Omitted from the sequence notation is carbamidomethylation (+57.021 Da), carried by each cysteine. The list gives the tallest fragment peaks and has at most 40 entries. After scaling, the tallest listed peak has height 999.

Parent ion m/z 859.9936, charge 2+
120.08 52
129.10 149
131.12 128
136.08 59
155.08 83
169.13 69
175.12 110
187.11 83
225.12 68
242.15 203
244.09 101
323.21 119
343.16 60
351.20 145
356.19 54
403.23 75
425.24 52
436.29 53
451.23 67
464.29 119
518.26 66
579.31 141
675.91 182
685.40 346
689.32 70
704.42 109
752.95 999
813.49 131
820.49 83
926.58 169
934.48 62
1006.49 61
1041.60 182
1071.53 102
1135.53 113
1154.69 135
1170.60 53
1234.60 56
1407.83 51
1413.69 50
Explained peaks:
175.12,y_1 +R
685.40,y_6
813.49,y_7 +K
926.58,y_8 +L
1041.60,y_9 +D
1154.69,y_10 +L
675.91,y_12^2 +PV
1407.83,y_13 +G
704.42,y_13^2
752.95,y_14^2 +P
187.11,a_2
155.08,int. PG
351.20,int. VPGP
425.24,int. PVLD
464.29,int. PGPVL
579.31,int. PGPVLD
Plausible peptides:
- DVPGPVLDLKPVVTNR	very strong, 99%
PTMs: none | Elemental formula: C77H131N21O23 | Mass error: -0.0 ppm | Residues whose order the peaks leave open: D1-V2, P5-V6, P11-N15

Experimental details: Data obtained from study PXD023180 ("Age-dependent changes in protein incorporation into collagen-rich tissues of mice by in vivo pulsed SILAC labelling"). Origin (species): Mus musculus. Male mice were fed a heavy-lysine SILAC diet for 3-week pulses at different ages (weaning to 7 weeks, with or without a 3-week light chase; 12–15 weeks; 42–45 weeks). The study measured new protein incorporation into cartilage, bone, skin and plasma to follow proteome turnover during skeletal growth and ageing. Enzyme used for proteolysis: trypsin. Frag. method: HCD.